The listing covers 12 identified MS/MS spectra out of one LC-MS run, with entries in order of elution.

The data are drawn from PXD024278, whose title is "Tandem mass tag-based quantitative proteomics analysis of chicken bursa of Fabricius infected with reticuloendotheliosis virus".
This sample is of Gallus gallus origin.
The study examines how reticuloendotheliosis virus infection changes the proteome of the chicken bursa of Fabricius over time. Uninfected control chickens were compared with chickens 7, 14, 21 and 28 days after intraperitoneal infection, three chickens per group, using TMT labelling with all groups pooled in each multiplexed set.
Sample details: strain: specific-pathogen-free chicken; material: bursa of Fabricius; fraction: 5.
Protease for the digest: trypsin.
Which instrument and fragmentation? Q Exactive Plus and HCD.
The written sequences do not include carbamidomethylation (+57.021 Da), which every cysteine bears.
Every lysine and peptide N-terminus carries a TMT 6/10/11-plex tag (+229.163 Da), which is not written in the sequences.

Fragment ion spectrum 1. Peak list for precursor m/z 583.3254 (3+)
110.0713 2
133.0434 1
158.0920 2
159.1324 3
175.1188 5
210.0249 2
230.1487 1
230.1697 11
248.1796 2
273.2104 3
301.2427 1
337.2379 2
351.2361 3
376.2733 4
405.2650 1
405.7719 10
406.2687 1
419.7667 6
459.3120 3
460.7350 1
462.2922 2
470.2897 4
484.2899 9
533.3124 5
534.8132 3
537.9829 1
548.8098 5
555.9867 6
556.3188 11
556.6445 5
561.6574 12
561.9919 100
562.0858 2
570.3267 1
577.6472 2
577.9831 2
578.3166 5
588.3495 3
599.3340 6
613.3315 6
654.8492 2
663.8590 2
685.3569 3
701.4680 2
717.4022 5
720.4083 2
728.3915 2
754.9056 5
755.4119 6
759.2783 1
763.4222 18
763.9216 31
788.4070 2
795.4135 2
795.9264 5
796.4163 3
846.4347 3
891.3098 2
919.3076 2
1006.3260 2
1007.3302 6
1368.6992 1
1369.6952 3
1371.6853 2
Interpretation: KNHEEEM(ox)K
Confidence in the match: 0.90
Lower-ranked matches: none found
Matched peaks: 110.0713 (immonium H) | 230.1697 (tag ion) | 351.2361 (b2++) | 376.2733 (y1) | 419.7667 (b3++) | 459.3120 (y2-CH4SO) | 484.2899 (b4++) | 548.8098 (b5++) | 561.9919 (precursor-CH4SO+++) | 577.6472 (precursor-NH3+++) | 577.9831 (precursor-NH3+++ isotope) | 588.3495 (y3-CH4SO) | 613.3315 (b6++) | 701.4680 (b2) | 846.4347 (y5-CH4SO)

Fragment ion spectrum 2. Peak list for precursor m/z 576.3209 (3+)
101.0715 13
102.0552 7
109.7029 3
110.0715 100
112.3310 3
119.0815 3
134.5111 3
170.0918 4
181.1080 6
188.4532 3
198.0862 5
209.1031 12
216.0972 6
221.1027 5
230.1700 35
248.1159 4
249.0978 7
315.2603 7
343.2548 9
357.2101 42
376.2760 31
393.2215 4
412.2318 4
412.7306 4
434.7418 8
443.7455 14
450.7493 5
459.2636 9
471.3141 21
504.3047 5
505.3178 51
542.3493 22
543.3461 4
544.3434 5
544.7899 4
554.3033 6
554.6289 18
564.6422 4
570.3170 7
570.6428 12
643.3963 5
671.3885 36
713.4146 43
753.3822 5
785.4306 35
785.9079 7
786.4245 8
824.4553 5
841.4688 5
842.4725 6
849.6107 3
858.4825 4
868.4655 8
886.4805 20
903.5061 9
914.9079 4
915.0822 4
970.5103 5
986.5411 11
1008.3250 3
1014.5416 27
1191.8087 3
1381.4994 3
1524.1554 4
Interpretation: LQAENTQHAEK
Confidence in the match: 0.99
Lower-ranked matches: none found
Matched peaks: 101.0715 (immonium Q) | 102.0552 (immonium E) | 110.0715 (immonium H) | 181.1080 (int HA-CO) | 198.0862 (int NT-H2O) | 209.1031 (int HA) | 216.0972 (int NT) | 230.1700 (tag ion) | 315.2603 (a1) | 343.2548 (b1) | 357.2101 (y4++) | 376.2760 (y1) | 412.2318 (y5-H2O++) | 412.7306 (y5-NH3++) | 471.3141 (b2) | 505.3178 (y2) | 542.3493 (b3) | 570.3170 (precursor-H2O+++) | 570.6428 (precursor-NH3+++) | 643.3963 (a4) | 671.3885 (b4) | 713.4146 (y4) | 785.4306 (b5) | 824.4553 (y5-NH3) | 841.4688 (y5) | 842.4725 (y5 isotope) | 858.4825 (a6) | 868.4655 (b6-H2O) | 886.4805 (b6) | 986.5411 (a7) | 1014.5416 (b7)

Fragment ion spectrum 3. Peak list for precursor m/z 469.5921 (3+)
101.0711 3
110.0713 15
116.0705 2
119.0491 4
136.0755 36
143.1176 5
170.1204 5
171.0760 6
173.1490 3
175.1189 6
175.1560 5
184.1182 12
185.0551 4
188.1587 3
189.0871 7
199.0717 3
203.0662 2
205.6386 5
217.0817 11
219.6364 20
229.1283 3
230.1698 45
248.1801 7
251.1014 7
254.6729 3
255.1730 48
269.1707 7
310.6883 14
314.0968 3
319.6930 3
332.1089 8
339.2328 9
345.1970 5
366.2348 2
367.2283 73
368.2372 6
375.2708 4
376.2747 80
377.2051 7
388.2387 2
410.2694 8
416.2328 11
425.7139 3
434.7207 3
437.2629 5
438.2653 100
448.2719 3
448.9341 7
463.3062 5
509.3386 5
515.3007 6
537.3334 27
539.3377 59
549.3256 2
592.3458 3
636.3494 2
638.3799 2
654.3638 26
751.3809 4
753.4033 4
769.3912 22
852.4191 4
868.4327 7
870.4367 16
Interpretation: HAVTDDYK
Confidence in the match: 0.99
Lower-ranked matches: none found
Matched peaks: 110.0713 (immonium H) | 136.0755 (immonium Y) | 184.1182 (b1++) | 189.0871 (int TD-CO) | 199.0717 (int TD-H2O) | 217.0817 (int TD) | 219.6364 (b2++) | 230.1698 (tag ion) | 269.1707 (b3++) | 310.6883 (b4-H2O++) | 314.0968 (int TDD-H2O) | 319.6930 (b4++) | 332.1089 (int TDD) | 339.2328 (a1) | 367.2283 (b1) | 376.2747 (y1) | 377.2051 (b5++) | 410.2694 (a2) | 425.7139 (b6-H2O++) | 434.7207 (b6++) | 438.2653 (b2) | 509.3386 (a3) | 537.3334 (b3) | 539.3377 (y2) | 636.3494 (y3-H2O) | 638.3799 (b4) | 654.3638 (y3) | 751.3809 (y4-H2O) | 753.4033 (b5) | 769.3912 (y4) | 868.4327 (b6) | 870.4367 (y5)

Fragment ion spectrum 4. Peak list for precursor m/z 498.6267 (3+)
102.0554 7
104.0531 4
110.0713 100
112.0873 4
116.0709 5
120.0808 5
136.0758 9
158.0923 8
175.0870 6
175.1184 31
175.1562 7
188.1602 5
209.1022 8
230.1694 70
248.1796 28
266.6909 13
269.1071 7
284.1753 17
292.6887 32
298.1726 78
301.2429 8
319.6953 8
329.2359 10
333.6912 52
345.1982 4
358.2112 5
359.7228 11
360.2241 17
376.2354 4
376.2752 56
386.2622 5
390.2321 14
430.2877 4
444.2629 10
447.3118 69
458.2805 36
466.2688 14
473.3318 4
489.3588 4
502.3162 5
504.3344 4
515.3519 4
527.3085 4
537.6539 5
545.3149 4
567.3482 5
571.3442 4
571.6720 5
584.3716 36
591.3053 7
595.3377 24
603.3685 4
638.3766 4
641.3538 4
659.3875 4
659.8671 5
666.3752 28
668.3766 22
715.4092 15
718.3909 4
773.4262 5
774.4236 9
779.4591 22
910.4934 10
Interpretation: VEHALMHAK
Confidence in the match: 0.99
Lower-ranked matches: none found
Matched peaks: 102.0554 (immonium E) | 104.0531 (immonium M) | 110.0713 (immonium H) | 209.1022 (int HA) | 230.1694 (tag ion) | 269.1071 (int MH) | 284.1753 (y3-NH3++) | 292.6887 (y3++) | 298.1726 (b3++) | 301.2429 (a1) | 329.2359 (b1) | 333.6912 (b4++) | 358.2112 (y4++) | 376.2752 (y1) | 390.2321 (b5++) | 430.2877 (a2) | 447.3118 (y2) | 458.2805 (b2) | 567.3482 (a3) | 584.3716 (y3) | 595.3377 (b3) | 638.3766 (a4) | 666.3752 (b4) | 715.4092 (y4) | 779.4591 (b5) | 910.4934 (b6)

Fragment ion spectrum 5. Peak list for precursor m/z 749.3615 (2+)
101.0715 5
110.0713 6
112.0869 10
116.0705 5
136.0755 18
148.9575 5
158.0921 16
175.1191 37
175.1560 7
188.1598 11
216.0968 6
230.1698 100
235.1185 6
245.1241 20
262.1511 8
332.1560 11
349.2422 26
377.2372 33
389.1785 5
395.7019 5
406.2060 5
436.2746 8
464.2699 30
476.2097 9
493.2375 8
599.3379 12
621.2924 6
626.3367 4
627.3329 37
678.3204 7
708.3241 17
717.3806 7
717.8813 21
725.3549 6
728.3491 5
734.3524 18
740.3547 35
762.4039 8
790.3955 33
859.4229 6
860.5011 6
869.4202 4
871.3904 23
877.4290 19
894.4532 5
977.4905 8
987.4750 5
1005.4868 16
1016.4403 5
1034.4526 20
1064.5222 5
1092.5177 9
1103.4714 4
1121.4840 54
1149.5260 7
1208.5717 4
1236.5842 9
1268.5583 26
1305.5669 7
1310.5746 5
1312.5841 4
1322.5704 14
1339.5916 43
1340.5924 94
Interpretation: FSYYSQSGSSR
Confidence in the match: 0.99
Lower-ranked matches: none found
Matched peaks: 101.0715 (immonium Q) | 112.0869 (immonium R-NH3) | 136.0755 (immonium Y) | 158.0921 (y1-NH3) | 175.1191 (y1) | 216.0968 (int SQ) | 230.1698 (tag ion) | 245.1241 (y2-NH3) | 262.1511 (y2) | 332.1560 (y3-NH3) | 349.2422 (a1) | 377.2372 (b1) | 389.1785 (y4-NH3) | 406.2060 (y4) | 436.2746 (a2) | 464.2699 (b2) | 476.2097 (y5-NH3) | 493.2375 (y5) | 599.3379 (a3) | 621.2924 (y6) | 627.3329 (b3) | 708.3241 (y7) | 740.3547 (precursor-H2O++) | 762.4039 (a4) | 790.3955 (b4) | 859.4229 (b5-H2O) | 871.3904 (y8) | 877.4290 (b5) | 977.4905 (a6) | 987.4750 (b6-H2O) | 1005.4868 (b6) | 1016.4403 (y9-H2O) | 1034.4526 (y9) | 1064.5222 (a7) | 1092.5177 (b7) | 1103.4714 (y10-H2O) | 1121.4840 (y10) | 1208.5717 (a9) | 1236.5842 (b9)

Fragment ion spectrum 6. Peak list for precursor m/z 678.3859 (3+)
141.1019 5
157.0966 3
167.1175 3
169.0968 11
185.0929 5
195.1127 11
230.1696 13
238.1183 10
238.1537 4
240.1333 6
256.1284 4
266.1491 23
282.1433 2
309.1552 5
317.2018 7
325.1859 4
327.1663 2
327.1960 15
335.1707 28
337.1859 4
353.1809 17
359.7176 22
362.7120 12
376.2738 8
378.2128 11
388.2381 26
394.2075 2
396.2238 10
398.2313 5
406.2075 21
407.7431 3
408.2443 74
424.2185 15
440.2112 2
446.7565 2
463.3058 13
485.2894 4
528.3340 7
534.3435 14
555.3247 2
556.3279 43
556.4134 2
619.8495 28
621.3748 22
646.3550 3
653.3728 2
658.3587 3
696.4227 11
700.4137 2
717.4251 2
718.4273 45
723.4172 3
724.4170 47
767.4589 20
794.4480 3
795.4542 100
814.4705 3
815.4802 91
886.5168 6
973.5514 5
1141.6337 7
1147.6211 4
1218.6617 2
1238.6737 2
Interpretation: SAPAPAAPPASAPPSASK
Confidence in the match: 0.99
Lower-ranked matches: none found
Matched peaks: 141.1019 (int AP-CO) | 157.0966 (int PS-CO) | 167.1175 (int PP-CO) | 169.0968 (int AP) | 185.0929 (int PS) | 195.1127 (int PP) | 230.1696 (tag ion) | 238.1183 (int PAS-H2O) | 240.1333 (int APA) | 256.1284 (int PAS) | 266.1491 (int PAP) | 282.1433 (int PPS) | 317.2018 (b1) | 327.1663 (int PASA) | 337.1859 (int APAP) | 353.1809 (int PPAS) | 359.7176 (y5++) | 376.2738 (y1) | 388.2381 (b2) | 408.2443 (y6++) | 424.2185 (int PPASA) | 440.2112 (int PPSAS) | 463.3058 (y2) | 485.2894 (b3) | 528.3340 (a4) | 534.3435 (y3) | 556.3279 (b4) | 619.8495 (y11++) | 621.3748 (y4) | 696.4227 (a6) | 700.4137 (y5-H2O) | 718.4273 (y5) | 724.4170 (b6) | 767.4589 (a7) | 795.4542 (b7) | 815.4802 (y6) | 886.5168 (y7) | 973.5514 (y8) | 1141.6337 (y10) | 1147.6211 (b11) | 1218.6617 (b12)

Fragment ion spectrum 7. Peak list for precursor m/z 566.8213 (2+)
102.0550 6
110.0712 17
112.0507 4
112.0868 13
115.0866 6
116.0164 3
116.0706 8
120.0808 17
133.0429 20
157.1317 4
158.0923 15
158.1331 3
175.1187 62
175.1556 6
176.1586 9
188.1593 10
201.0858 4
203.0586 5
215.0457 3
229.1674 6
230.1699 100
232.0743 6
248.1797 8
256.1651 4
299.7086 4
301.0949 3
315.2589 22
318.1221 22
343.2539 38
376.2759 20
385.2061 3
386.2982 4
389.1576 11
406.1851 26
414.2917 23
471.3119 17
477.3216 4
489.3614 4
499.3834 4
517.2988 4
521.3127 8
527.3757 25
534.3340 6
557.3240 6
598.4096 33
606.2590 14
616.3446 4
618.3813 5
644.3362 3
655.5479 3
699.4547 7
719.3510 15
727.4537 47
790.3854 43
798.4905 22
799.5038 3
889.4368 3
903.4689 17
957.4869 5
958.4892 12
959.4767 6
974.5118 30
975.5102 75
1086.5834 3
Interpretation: LALAEACR
Confidence in the match: 0.99
Lower-ranked matches: none found
Matched peaks: 102.0550 (immonium E) | 112.0868 (immonium R-NH3) | 133.0429 (immonium C(cam)) | 158.0923 (y1-NH3) | 175.1187 (y1) | 201.0858 (int AE) | 230.1699 (tag ion) | 232.0743 (int AC) | 256.1651 (int ALA) | 315.2589 (a1) | 318.1221 (y2-NH3) | 343.2539 (b1) | 385.2061 (int ALAE) | 386.2982 (a2) | 389.1576 (y3-NH3) | 406.1851 (y3) | 414.2917 (b2) | 499.3834 (a3) | 527.3757 (b3) | 598.4096 (b4) | 606.2590 (y5) | 699.4547 (a5) | 719.3510 (y6) | 727.4537 (b5) | 790.3854 (y7) | 798.4905 (b6)

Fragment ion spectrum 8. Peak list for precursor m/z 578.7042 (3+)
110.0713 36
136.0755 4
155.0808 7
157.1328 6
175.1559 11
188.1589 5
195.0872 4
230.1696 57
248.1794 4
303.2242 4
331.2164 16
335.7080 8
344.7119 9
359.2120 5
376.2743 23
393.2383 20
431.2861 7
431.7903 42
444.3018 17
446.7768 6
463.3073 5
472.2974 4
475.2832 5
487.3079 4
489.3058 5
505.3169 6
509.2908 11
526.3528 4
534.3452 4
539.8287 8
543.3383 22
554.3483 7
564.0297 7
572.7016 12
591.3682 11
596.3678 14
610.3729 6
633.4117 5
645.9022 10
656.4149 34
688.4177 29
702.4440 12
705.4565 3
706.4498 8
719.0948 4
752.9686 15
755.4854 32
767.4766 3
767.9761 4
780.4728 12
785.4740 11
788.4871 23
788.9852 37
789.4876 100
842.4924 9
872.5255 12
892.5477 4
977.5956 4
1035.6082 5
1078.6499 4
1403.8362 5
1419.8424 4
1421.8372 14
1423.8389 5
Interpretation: SLLLTDKEK
Confidence in the match: 0.99
Lower-ranked matches: none found
Matched peaks: 230.1696 (tag ion) | 376.2743 (y1) | 431.7903 (y3++) | 487.3079 (y2-H2O) | 489.3058 (y4++) | 505.3169 (y2) | 539.8287 (y5++) | 572.7016 (precursor-H2O+++) | 596.3678 (y6++) | 872.5255 (b6) | 977.5956 (y4) | 1078.6499 (y5)

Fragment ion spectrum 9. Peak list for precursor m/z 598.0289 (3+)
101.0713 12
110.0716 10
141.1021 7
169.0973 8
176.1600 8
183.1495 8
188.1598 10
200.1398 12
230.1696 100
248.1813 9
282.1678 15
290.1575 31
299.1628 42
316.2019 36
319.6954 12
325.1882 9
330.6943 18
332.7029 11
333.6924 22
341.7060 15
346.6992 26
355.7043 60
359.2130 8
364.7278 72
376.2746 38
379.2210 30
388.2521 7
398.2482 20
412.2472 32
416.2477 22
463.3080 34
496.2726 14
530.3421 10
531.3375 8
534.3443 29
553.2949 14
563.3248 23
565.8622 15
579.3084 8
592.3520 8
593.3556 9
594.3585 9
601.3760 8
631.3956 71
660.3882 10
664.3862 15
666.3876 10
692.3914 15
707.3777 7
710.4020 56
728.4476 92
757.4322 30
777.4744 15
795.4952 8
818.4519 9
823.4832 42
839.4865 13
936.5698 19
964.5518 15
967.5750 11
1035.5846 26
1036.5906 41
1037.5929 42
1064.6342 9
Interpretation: EHTLILQPPASK
Confidence in the match: 0.99
Lower-ranked matches: none found
Matched peaks: 101.0713 (immonium Q) | 110.0716 (immonium H) | 141.1021 (int PA-CO) | 169.0973 (int PA) | 230.1696 (tag ion) | 290.1575 (b3-H2O++) | 299.1628 (b3++) | 316.2019 (y4++) | 346.6992 (b4-H2O++) | 355.7043 (b4++) | 359.2130 (b1) | 364.7278 (y5++) | 376.2746 (y1) | 412.2472 (b5++) | 463.3080 (y2) | 496.2726 (b2) | 534.3443 (y3) | 579.3084 (b3-H2O) | 592.3520 (precursor-NH3+++) | 631.3956 (y4) | 692.3914 (b4-H2O) | 710.4020 (b4) | 728.4476 (y5) | 795.4952 (a5) | 823.4832 (b5) | 839.4865 (y6-NH3) | 936.5698 (b6) | 1064.6342 (b7)

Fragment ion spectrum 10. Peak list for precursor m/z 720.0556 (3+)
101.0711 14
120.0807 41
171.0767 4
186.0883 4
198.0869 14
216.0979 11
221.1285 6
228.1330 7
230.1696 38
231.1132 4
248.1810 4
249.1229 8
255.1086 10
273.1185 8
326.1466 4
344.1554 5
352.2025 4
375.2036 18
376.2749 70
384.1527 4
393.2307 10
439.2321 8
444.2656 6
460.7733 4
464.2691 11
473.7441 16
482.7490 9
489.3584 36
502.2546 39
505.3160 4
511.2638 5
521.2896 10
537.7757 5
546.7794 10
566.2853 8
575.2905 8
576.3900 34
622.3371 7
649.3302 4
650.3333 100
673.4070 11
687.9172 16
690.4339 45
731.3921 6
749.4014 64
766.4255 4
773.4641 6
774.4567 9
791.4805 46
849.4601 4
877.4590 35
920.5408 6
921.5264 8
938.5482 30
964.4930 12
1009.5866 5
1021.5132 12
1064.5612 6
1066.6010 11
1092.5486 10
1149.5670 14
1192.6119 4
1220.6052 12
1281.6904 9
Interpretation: YAGEVQSGAGAFTNSLK
Confidence in the match: 0.99
Lower-ranked matches: none found
Matched peaks: 101.0711 (immonium Q) | 120.0807 (immonium F) | 186.0883 (int GAG) | 198.0869 (int QS-H2O) | 216.0979 (int QS) | 221.1285 (int FT-CO) | 228.1330 (int VQ) | 230.1696 (tag ion) | 231.1132 (int FT-H2O) | 249.1229 (int FT) | 255.1086 (int QSG-H2O) | 273.1185 (int QSG) | 344.1554 (int QSGA) | 376.2749 (y1) | 393.2307 (b1) | 460.7733 (y6-H2O++) | 464.2691 (b2) | 489.3584 (y2) | 521.2896 (b3) | 576.3900 (y3) | 622.3371 (a4) | 650.3333 (b4) | 673.4070 (y4-NH3) | 690.4339 (y4) | 731.3921 (b5-H2O) | 749.4014 (b5) | 773.4641 (y5-H2O) | 774.4567 (y5-NH3) | 791.4805 (y5) | 849.4601 (a6) | 877.4590 (b6) | 920.5408 (y6-H2O) | 921.5264 (y6-NH3) | 938.5482 (y6) | 964.4930 (b7) | 1009.5866 (y7) | 1021.5132 (b8) | 1064.5612 (a9) | 1066.6010 (y8) | 1092.5486 (b9) | 1149.5670 (b10) | 1192.6119 (a11) | 1220.6052 (b11) | 1281.6904 (y11)

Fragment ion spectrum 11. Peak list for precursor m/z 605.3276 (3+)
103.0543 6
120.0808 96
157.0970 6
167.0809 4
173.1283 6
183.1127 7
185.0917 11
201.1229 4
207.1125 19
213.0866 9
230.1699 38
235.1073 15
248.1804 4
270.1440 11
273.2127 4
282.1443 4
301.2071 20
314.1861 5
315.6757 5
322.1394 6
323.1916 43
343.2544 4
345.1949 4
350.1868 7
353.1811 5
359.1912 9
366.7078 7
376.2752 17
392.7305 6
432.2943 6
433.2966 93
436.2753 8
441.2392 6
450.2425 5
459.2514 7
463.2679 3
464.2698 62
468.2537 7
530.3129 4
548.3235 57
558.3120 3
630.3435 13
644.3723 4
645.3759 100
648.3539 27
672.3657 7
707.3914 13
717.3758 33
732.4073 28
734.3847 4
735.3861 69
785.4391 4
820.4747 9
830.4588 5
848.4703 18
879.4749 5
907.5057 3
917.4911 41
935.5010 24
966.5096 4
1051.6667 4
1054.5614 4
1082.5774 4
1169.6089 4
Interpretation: AYPSSISFSPDGK
Confidence in the match: 0.99
Lower-ranked matches: none found
Matched peaks: 120.0808 (immonium F) | 157.0970 (int PS-CO) | 167.0809 (int PS-H2O) | 173.1283 (int SI-CO) | 183.1127 (int SI-H2O) | 185.0917 (int PS) | 201.1229 (int SI) | 207.1125 (int SF-CO) | 213.0866 (int PD) | 230.1699 (tag ion) | 235.1073 (int SF) | 273.2127 (a1) | 301.2071 (b1) | 314.1861 (y4-H2O++) | 322.1394 (int SFS) | 323.1916 (y4++) | 366.7078 (y5++) | 376.2752 (y1) | 433.2966 (y2) | 436.2753 (a2) | 464.2698 (b2) | 530.3129 (y3-H2O) | 548.3235 (y3) | 630.3435 (b4-H2O) | 645.3759 (y4) | 648.3539 (b4) | 707.3914 (a5) | 717.3758 (b5-H2O) | 732.4073 (y5) | 735.3861 (b5) | 820.4747 (a6) | 830.4588 (b6-H2O) | 848.4703 (b6) | 879.4749 (y6) | 907.5057 (a7) | 917.4911 (b7-H2O) | 935.5010 (b7) | 966.5096 (y7) | 1082.5774 (b8) | 1169.6089 (b9)

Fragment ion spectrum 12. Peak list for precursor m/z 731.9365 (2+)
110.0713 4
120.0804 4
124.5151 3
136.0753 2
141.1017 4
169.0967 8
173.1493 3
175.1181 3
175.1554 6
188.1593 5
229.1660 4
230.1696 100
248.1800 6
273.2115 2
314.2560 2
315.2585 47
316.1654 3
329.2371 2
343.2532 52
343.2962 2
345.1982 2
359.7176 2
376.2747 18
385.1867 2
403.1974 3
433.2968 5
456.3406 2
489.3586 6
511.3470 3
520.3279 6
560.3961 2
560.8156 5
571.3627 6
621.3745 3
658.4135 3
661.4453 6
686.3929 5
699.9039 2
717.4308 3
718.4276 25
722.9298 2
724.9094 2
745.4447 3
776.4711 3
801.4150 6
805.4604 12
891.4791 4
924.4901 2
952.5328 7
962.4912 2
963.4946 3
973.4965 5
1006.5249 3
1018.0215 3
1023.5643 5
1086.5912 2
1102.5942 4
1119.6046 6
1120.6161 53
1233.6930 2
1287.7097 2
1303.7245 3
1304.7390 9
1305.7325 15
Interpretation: IPAFSPTSGK
Confidence in the match: 0.99
Lower-ranked matches: none found
Matched peaks: 120.0804 (immonium F) | 141.1017 (int PA-CO) | 169.0967 (int PA) | 230.1696 (tag ion) | 315.2585 (a1) | 316.1654 (int PAF) | 343.2532 (b1) | 359.7176 (y5++) | 376.2747 (y1) | 403.1974 (int PAFS) | 433.2968 (y2) | 511.3470 (b3) | 520.3279 (y3) | 560.8156 (y9++) | 621.3745 (y4) | 658.4135 (b4) | 718.4276 (y5) | 722.9298 (precursor-H2O++) | 745.4447 (b5) | 805.4604 (y6) | 952.5328 (y7) | 1023.5643 (y8) | 1120.6161 (y9)